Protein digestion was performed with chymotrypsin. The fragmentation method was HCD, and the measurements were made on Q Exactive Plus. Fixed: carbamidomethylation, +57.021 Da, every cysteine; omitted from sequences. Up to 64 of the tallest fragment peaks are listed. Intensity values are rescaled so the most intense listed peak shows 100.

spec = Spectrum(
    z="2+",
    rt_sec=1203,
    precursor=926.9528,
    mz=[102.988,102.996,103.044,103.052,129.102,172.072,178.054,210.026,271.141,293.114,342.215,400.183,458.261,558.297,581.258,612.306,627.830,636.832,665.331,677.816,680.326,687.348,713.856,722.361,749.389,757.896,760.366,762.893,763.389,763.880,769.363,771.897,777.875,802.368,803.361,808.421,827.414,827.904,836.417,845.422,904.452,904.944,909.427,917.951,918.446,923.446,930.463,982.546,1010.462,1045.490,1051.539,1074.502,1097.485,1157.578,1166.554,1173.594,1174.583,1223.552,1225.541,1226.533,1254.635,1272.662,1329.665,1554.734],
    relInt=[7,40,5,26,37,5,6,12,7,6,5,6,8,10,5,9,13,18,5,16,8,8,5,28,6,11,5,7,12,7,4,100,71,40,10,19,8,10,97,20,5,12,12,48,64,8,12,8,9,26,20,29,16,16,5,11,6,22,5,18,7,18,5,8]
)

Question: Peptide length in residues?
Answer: 16 residues.

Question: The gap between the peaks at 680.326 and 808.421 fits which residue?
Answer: The gap is 128.095, which matches lysine (K), residue mass 128.095.

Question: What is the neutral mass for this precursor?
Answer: Mass (neutral) 1851.891 Da, computed as (m/z − 1.00728) × 2.

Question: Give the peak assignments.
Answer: {"internal GN": 172.07, "internal VGN": 271.14, "y2-H2O": 293.11, "internal GNVE": 400.18, "b5": 558.30, "y5": 581.26, "b11-H2O(2+)": 627.83, "b11(2+)": 636.83, "b12(2+)": 665.33, "y6": 680.33, "b6": 687.35, "b13-NH3(2+)": 713.86, "b13(2+)": 722.36, "b14-H2O(2+)": 762.89, "b14-NH3(2+)": 763.39, "b14(2+)": 771.90, "b7": 802.37, "y7": 808.42, "b15-H2O(2+)": 827.41, "b15-NH3(2+)": 827.90, "b15(2+)": 836.42, "parent-H2O(2+)": 917.95, "parent-NH3(2+)": 918.45, "y8": 923.45, "b8": 930.46, "b9": 1045.49, "y9": 1051.54, "y10": 1166.55, "b10": 1173.59, "b11-H2O": 1254.64, "b11": 1272.66, "b12": 1329.67}

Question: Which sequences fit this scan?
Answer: TGKRDEDKDKVGNVEY 99%